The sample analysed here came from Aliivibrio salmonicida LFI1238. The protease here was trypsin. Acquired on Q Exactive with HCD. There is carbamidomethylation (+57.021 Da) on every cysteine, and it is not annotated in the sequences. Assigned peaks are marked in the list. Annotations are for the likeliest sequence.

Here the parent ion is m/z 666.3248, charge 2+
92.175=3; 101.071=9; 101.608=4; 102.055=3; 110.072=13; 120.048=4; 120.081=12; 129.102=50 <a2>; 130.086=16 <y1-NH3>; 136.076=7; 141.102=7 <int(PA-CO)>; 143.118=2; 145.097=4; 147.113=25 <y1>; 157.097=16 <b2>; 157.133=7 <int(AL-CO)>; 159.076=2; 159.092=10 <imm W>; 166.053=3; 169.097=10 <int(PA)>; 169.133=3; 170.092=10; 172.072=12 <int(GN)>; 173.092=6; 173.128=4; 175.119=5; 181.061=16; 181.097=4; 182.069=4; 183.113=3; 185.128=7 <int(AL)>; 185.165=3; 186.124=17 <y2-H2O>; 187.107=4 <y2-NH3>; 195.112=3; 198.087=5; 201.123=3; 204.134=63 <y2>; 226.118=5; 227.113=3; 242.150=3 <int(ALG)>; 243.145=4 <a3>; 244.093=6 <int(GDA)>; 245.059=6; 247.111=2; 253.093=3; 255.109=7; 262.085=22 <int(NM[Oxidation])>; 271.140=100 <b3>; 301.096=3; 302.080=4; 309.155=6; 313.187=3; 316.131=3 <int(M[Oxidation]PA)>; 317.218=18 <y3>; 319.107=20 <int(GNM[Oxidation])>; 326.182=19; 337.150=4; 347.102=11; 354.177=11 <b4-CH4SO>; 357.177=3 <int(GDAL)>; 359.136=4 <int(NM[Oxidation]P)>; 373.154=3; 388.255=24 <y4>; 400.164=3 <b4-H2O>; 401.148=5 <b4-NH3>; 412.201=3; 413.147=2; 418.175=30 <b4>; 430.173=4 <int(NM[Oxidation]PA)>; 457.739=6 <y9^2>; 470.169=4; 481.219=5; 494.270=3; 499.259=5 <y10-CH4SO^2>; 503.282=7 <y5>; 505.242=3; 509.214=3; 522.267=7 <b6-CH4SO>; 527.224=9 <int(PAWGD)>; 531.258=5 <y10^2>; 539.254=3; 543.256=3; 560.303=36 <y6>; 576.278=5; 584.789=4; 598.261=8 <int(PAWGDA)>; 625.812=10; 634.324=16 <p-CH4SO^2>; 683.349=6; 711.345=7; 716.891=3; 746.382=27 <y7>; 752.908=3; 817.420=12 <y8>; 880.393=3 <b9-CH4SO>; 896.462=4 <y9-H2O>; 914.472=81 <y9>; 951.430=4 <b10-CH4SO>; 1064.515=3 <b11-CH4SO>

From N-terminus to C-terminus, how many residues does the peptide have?
Length: 13 residues.

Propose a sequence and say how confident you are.
VGNM[Oxidation]PAWGDALGK
Posterior probability: 99%

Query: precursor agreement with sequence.
We calculate m/z 666.3243, so the error is +0.8 ppm.

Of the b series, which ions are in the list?
b2, b3 and b4.

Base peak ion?
The peak at m/z 271.140 is assigned to b3, which represents the first 3 residues (VGN), charge 1+.